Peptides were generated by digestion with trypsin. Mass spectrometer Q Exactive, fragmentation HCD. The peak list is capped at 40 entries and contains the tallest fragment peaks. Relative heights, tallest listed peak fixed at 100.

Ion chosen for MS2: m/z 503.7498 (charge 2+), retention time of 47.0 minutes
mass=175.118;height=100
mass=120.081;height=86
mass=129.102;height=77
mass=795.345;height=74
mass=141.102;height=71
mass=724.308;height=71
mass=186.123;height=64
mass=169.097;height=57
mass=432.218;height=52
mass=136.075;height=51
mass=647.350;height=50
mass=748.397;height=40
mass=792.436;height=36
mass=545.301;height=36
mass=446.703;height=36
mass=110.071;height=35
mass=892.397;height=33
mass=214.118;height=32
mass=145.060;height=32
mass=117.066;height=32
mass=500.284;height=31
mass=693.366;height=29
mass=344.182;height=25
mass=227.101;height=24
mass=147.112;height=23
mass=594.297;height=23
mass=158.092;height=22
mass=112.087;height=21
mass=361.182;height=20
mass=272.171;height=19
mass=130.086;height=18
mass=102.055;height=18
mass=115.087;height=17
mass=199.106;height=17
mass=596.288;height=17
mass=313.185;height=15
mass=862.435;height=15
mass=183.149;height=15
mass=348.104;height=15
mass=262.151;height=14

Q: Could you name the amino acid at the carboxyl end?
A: R, arginine.

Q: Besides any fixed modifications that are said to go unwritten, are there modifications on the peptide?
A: Yes, modified as follows: oxidation on M3.

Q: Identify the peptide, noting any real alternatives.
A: SGM[Oxidation]LGLAGER 0.98

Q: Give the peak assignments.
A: 102.055 [Imm-E], 112.087 [Imm-R-NH3], 117.066 [a2], 145.060 [b2], 158.092 [y1-NH3], 175.118 [y1], 361.182 [y3], 432.218 [y4], 545.301 [y5], 862.435 [y8]